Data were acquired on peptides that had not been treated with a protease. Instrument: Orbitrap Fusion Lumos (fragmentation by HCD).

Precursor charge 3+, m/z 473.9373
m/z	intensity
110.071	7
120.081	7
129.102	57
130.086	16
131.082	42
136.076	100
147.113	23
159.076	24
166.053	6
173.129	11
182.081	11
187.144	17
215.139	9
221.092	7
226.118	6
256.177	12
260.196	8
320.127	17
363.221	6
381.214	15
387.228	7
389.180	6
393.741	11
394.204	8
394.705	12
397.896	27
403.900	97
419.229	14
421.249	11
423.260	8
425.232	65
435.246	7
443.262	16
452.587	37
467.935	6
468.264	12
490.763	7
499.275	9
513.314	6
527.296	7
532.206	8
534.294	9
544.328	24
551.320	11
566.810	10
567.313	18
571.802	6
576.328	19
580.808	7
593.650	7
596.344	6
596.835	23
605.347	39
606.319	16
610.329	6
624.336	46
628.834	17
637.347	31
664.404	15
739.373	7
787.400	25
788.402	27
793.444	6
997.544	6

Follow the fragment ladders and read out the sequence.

The neutral mass is 1418.790 Da for the 3+ precursor at m/z 473.9373.

Start at 19.018 (water plus a proton) and follow the y series from the C-terminus:
y1 147.113: +128.095 = K
y2 260.196: +113.083 = L/I
y3 423.260: +163.064 = Y
y4 551.320: +128.060 = Q
y5 664.404: +113.084 = L/I
y6 793.444: +129.040 = E
From the last y ion up to MH+: 626.35 = a gap, not read here

b ladder as read from the N-terminus, with a proton (1.007) as the base:
b2 256.177: +255.170 = a gap (could be R + V, in either order)
b4 513.314: +257.137 = a gap (could be E + K, or R + T, in either order)
b? 997.544: +484.230 = a gap, not read here
The whole peptide (MH+ - H2O) lies 404.24 above the last b ion, matching a gap, not read here

b 513.314 plus y 793.444 differs from the neutral mass plus two protons by 114.05 = N

Together the steps give {255.170}{257.137}NELQYLK, with each open stretch written as its mass. Any L could be I.

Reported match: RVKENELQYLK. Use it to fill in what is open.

255.170 Da is RV, whose residues add up to 255.170.
257.137 Da is KE, whose residues add up to 257.138.
The peptide's calculated mass is 1418.788 Da.

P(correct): 99%
Assigned peaks: imm. Y at 136.076, y1-H2O at 129.102, b10²⁺ at 637.347, y1 at 147.113, b10-NH3²⁺ at 628.834, y1-NH3 at 130.086, y5 at 664.404, p-NH3³⁺ at 468.264, b2 at 256.177, y4 at 551.320, y4-NH3 at 534.294, b8²⁺ at 499.275, y2 at 260.196, y3 at 423.260, b9²⁺ at 580.808, b2-NH3²⁺ at 120.081, b7²⁺ at 435.246, b8-NH3²⁺ at 490.763, b6-NH3 at 739.373, y6 at 793.444, b5-NH3 at 610.329, p-H2O³⁺ at 467.935, b4 at 513.314, b8 at 997.544, b9-H2O²⁺ at 571.802
Apparently also in the isolation window: SAYGSVKAY [z=2] - b2 at 159.076, y1 at 182.081, y3 at 381.214, y5 at 567.313, y6 at 624.336, y7 at 787.400